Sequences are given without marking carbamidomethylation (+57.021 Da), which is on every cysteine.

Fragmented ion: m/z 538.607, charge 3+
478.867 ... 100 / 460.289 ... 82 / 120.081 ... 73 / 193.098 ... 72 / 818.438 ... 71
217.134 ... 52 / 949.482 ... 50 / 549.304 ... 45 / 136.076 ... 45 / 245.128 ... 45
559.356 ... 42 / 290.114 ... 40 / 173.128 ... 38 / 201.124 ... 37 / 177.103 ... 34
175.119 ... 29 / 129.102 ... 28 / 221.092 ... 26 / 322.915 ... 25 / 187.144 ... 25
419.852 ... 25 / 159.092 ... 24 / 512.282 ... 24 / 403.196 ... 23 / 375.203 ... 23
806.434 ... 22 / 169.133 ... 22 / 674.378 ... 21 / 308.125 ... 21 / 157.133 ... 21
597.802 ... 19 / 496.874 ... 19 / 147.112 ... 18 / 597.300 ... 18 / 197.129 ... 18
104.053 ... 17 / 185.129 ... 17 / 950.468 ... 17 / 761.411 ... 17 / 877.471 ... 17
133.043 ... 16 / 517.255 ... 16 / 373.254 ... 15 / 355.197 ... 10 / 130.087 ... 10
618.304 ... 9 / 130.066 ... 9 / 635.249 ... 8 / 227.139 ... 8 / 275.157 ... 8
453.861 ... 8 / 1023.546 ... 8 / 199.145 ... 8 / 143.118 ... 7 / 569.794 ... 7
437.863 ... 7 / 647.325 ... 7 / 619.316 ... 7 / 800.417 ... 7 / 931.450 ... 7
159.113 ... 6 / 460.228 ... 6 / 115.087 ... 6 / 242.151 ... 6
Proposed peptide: GYSIPFMGSDVSVVR
How sure: 99%
PTMs: none | Chemical formula: C72H112N18O22S | Calculated mass: 1612.7919 Da | Explained intensity: 56% | Bonds covered: 11 of 14 | Residues whose order the peaks leave open: G1-Y2, P5-F6
Fragment ions: imm M (104.053), imm F (120.081), imm Y (136.076), int SI-CO (173.128), y1+ (175.119), a2+ (193.098), int VV (199.145), int SI (201.124), int PF-CO (217.134), b2+ (221.092), int PF (245.128), b3-H2O+ (290.114), b3+ (308.125), y3+ (373.254), b4-H2O+ (403.196), y4+ (460.289), y5+ (559.356), y11++ (597.300), y11++ isotope (597.802), int PFMGSD (635.249), b6-H2O+ (647.325), y6+ (674.378), y7+ (761.411), y8-H2O+ (800.417), y8+ (818.438), y9+ (949.482)

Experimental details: The sample is from Homo sapiens. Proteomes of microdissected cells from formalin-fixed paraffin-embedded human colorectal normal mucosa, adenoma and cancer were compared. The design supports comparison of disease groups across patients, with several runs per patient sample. The sample: material: colorectal tissue, microdissected cells (FFPE); clinical group: normal mucosa. The peptides result from digestion with trypsin. Fragmentation used: HCD.